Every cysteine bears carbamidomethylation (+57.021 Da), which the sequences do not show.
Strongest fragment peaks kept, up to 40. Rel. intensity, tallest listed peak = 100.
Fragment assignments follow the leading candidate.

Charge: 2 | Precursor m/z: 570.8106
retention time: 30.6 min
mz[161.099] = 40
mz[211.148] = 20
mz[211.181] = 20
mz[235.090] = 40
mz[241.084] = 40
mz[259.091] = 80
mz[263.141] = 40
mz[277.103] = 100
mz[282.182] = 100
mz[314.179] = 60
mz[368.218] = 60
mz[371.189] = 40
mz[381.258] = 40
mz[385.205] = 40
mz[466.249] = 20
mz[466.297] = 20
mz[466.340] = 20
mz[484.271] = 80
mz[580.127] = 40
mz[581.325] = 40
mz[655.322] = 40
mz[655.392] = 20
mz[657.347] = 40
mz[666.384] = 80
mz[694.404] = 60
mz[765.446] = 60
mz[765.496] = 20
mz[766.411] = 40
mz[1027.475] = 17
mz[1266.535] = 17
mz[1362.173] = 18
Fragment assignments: 259.091 [y2-H2O+], 277.103 [y2+], 371.189 [internal-AEAV], 385.205 [b4+], 484.271 [b5+], 581.325 [b6+], 657.347 [y6+], 694.404 [b7+], 765.446 [b8+]
Proposed peptides:
- LAEAVPLAVEE (confidence 99%)
Formula: C51H85N11O18 | Monoisotopic mass: 1139.6074 Da | Organism: Cicer arietinum

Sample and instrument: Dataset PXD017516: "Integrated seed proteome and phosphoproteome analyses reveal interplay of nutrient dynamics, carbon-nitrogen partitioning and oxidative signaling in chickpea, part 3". Origin (species): Cicer arietinum. Phenol extraction with methanolic ammonium acetate precipitation, TFE-based in-solution trypsin digestion, TiO2 phosphopeptide enrichment; LC-MS/MS on TripleTOF 6600. The peptides result from digestion with trypsin. Instrument = TripleTOF 6600.